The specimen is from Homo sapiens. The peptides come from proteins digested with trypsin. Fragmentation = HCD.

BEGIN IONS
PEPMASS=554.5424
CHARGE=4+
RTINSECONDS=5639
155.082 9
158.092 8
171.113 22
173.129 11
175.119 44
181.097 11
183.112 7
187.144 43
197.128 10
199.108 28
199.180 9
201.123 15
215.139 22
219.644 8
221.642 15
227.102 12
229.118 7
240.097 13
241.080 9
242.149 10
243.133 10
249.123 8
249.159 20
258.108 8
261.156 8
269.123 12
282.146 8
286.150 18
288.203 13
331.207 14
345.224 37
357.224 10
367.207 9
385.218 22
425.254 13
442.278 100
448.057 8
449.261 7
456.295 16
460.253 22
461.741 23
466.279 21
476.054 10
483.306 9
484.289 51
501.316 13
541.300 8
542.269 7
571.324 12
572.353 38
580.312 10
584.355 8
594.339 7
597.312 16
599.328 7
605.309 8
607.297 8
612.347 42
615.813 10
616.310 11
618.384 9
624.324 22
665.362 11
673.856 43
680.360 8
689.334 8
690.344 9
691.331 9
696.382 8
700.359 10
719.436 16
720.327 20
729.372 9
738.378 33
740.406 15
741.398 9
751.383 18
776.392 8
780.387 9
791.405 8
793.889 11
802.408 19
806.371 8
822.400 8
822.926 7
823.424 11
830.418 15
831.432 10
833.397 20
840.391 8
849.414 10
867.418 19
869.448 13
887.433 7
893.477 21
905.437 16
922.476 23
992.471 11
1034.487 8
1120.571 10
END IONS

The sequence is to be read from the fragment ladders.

The precursor appears at m/z 554.5424 with charge 4+; its neutral mass is 2214.140 Da.

y series, read from the C-terminus, beginning at water plus a proton (19.018):
y1 175.119: +156.101 = R
y2 288.203: +113.084 = L/I
y3 345.224: +57.021 = G
y4 442.278: +97.054 = P
y5 571.324: +129.046 = E
y6 700.359: +129.035 = E
y8 992.471: +292.112 = a mass that would fit E + Y
Gap between the last y ion and the whole peptide (MH+): 1222.68 = a stretch of undetermined residues

Start at 1.007 (a proton) and follow the b series from the N-terminus:
b2 286.150: +285.143 = a mass that would fit E + R, or V + W
b3 385.218: +99.068 = V
b4 484.289: +99.071 = V
b5 612.347: +128.058 = Q
b6 740.406: +128.059 = Q
b7 869.448: +129.042 = E

b 869.448 plus y 992.471 differs from the neutral mass plus two protons by 354.24 = a stretch of undetermined residues

The steps fix <285.143>VVQQE<354.24><292.112>EEPGLR, where a mass stands for residues that they leave open. Each L may be isoleucine.

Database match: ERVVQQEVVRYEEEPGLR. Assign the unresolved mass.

285.143 = ER (calculated 285.144)
354.24 = VVR (calculated 354.238)
292.112 = YE (calculated 292.106)
Whole peptide: calculated 2214.139 Da, measured 2214.140.

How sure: 0.99
Marked peaks: 442.278 y(4) | 484.289 b(4) | 175.119 y(1) | 673.856 y(11)++ | 612.347 b(5) | 345.224 y(3) | 738.378 y(12)++ | 199.108 EP-CO internal | 624.324 y(10)++ | 171.113 GL internal | 385.218 b(3) | 466.279 b(4)-H2O | 802.408 y(13)++ | 286.150 b(2) | 456.295 a(4) | 740.406 b(6) | 221.642 y(4)++ | 201.123 EV-CO internal | 240.097 QE-H2O internal | 425.254 y(4)-NH3 | 288.203 y(2) | 869.448 b(7) | 571.324 y(5) | 227.102 EP internal | 269.123 b(2)-NH3 | 616.310 y(10)-NH3++ isotope | 793.889 y(13)-NH3++ | 992.471 y(8) | 823.424 b(13)++ isotope | 700.359 y(6) | 357.224 a(3) | 615.813 y(10)-NH3++ | 483.306 RVVQ internal | 367.207 b(3)-H2O | 729.372 y(12)-H2O++ | 155.082 PG internal | 584.355 a(5) | 258.108 QE internal | 158.092 y(1)-NH3 | 229.118 EV internal | 822.926 b(13)++ | 594.339 b(5)-H2O